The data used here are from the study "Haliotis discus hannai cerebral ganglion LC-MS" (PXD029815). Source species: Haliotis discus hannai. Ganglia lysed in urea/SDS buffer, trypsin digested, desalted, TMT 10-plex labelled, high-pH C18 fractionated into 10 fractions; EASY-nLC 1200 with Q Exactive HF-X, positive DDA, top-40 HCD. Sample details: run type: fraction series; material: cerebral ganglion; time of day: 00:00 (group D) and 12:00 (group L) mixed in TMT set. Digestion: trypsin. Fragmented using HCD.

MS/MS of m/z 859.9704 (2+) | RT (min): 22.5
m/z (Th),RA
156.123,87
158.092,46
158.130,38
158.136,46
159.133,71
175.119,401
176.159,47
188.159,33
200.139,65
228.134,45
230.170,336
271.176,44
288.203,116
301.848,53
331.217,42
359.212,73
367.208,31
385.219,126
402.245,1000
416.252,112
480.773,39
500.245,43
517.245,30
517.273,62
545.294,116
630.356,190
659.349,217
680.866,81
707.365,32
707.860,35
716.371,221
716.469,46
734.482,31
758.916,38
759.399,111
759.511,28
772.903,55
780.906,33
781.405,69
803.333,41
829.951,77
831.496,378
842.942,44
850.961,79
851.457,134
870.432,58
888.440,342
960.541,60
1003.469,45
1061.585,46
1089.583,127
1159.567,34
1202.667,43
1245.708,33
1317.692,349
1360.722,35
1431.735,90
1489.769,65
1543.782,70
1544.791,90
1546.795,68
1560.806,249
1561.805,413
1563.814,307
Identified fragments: {"158.092": "y1-NH3", "175.119": "y1", "200.139": "internal NI-CO", "228.134": "internal NI", "230.170": "tag ion", "271.176": "y2-NH3", "288.203": "y2", "331.217": "a1", "359.212": "b1", "385.219": "y3-NH3", "402.245": "y3", "500.245": "y4-NH3", "517.273": "y4", "545.294": "b5++", "630.356": "y5", "659.349": "b7++", "680.866": "y9++", "707.365": "b8-H2O++", "707.860": "b8-NH3++", "716.371": "b8++", "716.469": "b2", "759.399": "y6", "831.496": "b3", "850.961": "p-H2O++", "851.457": "p-NH3++", "870.432": "y7-H2O", "888.440": "y7", "960.541": "b4", "1003.469": "y8", "1061.585": "a5", "1089.583": "b5", "1202.667": "b6", "1317.692": "b7", "1360.722": "y9", "1431.735": "b8"}
Suggested sequence: (+229.16)-EK(+229.16)DEEIDNIR - 0.99
PTMs: a TMT 6/10/11-plex tag on the N-terminus and a TMT 6/10/11-plex tag on K2 | Theoretical neutral mass: 1717.9252 Da | Explained intensity: 69% | Bonds covered: 9 of 9 | Source protein: Paramyosin (A0A286QYA2) | Order taken from the database: none